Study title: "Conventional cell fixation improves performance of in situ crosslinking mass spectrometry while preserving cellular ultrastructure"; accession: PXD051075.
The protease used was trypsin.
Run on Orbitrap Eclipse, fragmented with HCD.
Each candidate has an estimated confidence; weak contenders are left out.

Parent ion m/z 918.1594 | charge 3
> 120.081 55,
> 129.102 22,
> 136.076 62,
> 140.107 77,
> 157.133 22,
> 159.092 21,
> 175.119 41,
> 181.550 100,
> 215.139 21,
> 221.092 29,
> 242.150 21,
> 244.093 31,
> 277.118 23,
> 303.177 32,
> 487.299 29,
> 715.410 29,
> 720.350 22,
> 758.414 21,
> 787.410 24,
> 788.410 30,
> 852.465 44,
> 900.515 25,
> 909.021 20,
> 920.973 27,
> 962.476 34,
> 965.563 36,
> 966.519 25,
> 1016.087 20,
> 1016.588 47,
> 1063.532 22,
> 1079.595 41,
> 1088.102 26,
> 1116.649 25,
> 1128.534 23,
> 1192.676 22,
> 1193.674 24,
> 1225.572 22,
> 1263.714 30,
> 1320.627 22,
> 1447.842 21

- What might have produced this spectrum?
  YGEGDSLTLQQLK[+56.0262]ALLNHLDVGVGR (fairly confident)

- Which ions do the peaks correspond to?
  - 175.119: y1
- 487.299: y5
- 715.410: y7
- 852.465: y8
- 966.519: y9
- 1079.595: y10
- 1192.676: y11
- 1263.714: y12
- 1447.842: y13
- 909.021: y16++
- 965.563: y17++
- 1016.087: y18++
- 221.092: b2
- 900.515: y16-NH3++
- 244.093: int GEG
- 136.076: immonium Y
- 1016.588: y18++ iso1
- 1193.674: y11 iso1

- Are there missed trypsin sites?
  None were missed.

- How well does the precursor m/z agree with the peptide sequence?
  theoretical_mz=918.1591; error=+0.3 ppm.

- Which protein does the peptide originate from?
  Metal cation symporter ZIP14 (SLC39A14, Q15043, Homo sapiens), residues 51 to 75.